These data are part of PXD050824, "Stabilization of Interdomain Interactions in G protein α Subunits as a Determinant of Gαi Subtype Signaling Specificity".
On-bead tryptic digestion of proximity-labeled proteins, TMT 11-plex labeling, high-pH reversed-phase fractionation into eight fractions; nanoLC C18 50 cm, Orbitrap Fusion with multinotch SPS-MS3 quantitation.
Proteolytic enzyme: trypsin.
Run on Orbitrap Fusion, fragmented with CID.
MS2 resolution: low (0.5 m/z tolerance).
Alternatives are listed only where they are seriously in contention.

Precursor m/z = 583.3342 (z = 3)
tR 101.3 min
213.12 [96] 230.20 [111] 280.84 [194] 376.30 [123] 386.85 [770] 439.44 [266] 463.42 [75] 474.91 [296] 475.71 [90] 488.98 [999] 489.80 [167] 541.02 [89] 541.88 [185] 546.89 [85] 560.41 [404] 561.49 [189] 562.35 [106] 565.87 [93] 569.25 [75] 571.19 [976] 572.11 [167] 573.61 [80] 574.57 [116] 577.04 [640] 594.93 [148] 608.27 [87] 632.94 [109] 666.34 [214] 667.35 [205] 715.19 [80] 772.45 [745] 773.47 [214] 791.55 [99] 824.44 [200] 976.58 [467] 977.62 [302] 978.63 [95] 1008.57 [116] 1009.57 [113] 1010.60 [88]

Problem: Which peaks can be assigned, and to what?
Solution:
| m/z | ion |
|---|---|
| 376.30 | y_1 +K[TMT6plex] |
| 463.42 | y_2 +S |
| 560.41 | y_3 +P |
| 280.84 | y_3++ |
| 772.45 | y_5 +PD |
| 386.85 | y_5++ |
| 541.88 | y_8++ +PNV |
| 666.34 | b_3 +[TMT6plex]-HIW |
| 439.44 | b_5++ +PN |
| 976.58 | b_6 +V |
| 488.98 | b_6++ |
| 594.93 | b_8++ +PD |
| 577.04 | precursor-H2O+++ |
| 561.49 | y_3 13C |
| 773.47 | y_5 13C |
| 977.62 | b_6 13C |

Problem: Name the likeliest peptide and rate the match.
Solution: [TMT6plex]-HIWPNVPDPSK[TMT6plex], probability 99%